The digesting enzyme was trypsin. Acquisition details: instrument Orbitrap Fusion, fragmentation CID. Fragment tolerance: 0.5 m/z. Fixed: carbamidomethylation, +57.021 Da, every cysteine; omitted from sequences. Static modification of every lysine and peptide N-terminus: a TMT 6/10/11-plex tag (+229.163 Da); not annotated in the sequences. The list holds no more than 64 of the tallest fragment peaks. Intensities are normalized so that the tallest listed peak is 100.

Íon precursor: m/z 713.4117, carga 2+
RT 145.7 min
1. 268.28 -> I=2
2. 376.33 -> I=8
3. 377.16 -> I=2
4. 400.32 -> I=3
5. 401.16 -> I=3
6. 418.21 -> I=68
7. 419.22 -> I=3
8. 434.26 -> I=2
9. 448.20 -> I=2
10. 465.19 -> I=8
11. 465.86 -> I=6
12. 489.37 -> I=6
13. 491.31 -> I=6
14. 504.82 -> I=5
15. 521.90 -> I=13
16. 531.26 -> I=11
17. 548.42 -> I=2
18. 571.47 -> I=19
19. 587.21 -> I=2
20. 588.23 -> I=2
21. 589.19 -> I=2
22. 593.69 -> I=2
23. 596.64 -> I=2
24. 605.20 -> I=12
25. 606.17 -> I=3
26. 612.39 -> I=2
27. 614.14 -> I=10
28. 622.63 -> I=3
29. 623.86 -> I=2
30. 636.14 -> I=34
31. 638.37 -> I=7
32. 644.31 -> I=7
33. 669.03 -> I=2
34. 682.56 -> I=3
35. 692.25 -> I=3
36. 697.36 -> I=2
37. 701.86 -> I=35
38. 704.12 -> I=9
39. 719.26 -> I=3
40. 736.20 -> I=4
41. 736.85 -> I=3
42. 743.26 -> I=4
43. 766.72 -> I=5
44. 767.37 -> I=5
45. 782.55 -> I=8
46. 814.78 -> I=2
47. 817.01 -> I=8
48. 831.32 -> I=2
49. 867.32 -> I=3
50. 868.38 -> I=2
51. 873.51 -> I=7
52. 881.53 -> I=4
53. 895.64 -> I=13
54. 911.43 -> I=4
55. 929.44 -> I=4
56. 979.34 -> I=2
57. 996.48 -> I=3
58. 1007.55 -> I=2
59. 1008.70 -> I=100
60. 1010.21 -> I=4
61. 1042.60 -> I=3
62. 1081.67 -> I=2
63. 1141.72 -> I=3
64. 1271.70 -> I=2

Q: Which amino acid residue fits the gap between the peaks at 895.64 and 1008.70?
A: The match is leucine or isoleucine (L/I): gap 113.06, residue mass 113.08.

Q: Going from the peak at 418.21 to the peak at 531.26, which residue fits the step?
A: Gap 113.05: leucine or isoleucine (L/I), residue mass 113.08.

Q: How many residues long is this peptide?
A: 12 residues.

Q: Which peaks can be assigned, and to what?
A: b8 (1008.70) | y4 (418.21) | b7 (895.64) | y5 (531.26) | precursor-H2O(2+) (704.12) | b6 (782.55) | y6 (644.31) | y4 isotope (419.22) | y4-NH3 (401.16) | y4-H2O (400.32) | b4 (612.39)

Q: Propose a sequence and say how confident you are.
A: DPGLAVLIPTSN - 99%

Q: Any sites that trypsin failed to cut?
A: No site was missed.

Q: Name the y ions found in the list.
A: y4, y5 and y6.